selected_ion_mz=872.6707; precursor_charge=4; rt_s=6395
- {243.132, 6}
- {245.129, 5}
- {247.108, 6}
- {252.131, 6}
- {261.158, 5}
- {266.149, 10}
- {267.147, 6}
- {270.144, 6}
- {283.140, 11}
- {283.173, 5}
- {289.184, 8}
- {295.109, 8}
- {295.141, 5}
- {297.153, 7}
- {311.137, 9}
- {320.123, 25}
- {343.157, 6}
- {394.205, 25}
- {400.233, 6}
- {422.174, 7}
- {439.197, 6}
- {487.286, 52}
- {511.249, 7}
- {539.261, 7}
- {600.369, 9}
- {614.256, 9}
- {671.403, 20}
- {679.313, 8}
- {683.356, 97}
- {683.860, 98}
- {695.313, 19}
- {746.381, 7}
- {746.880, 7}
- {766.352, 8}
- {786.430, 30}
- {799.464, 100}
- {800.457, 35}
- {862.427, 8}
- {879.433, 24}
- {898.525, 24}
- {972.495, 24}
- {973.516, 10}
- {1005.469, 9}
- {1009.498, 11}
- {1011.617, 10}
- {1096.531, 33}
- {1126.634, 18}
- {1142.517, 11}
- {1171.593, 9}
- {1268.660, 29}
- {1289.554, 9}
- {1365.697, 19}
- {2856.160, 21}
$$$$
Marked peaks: int(PTA-H2O) at 252.131, int(PPA) at 266.149, int(PTA) at 270.144, y3 at 289.184, int(PAQ) at 297.153, b3 at 320.123, int(PPAQ) at 394.205, int(FFGS) at 439.197, y5 at 487.286, y6 at 600.369, b5 at 614.256, y7 at 671.403, y13^2+ at 683.356, y13^2+ M+1 at 683.860, int(PPAQWD) at 695.313, y15-H2O^2+ at 746.381, y15-NH3^2+ at 746.880, y8 at 786.430, y9 at 972.495, b11 at 1142.517, y11 at 1171.593, y12 at 1268.660, b12 at 1289.554, y13 at 1365.697
Matches: {"FGDFFGSSPTVM[Oxidation]FSEIAAAGSPPAQWDALPTAAK": "strong, 90%"}
Molecular formula: C160H231N37O49S
Mass error: +2.7 ppm
Matched intensity: 56%
From protein: Chlorophyll a-b binding protein, chloroplastic (PANT1444_LOCUS7748, A0A7S0EGL1)
Protein positions: 212-245
Protein's organism: Phaeocystis antarctica
Residues whose order the peaks leave open: F1-D3, G6-V11, F13-S21, A24-Q25, P30-T31, A32-K34

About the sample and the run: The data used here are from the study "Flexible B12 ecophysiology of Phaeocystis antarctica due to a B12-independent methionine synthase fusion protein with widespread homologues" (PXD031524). This one is from Phaeocystis antarctica. Digestion protease: trypsin. The measurements were made on Q Exactive.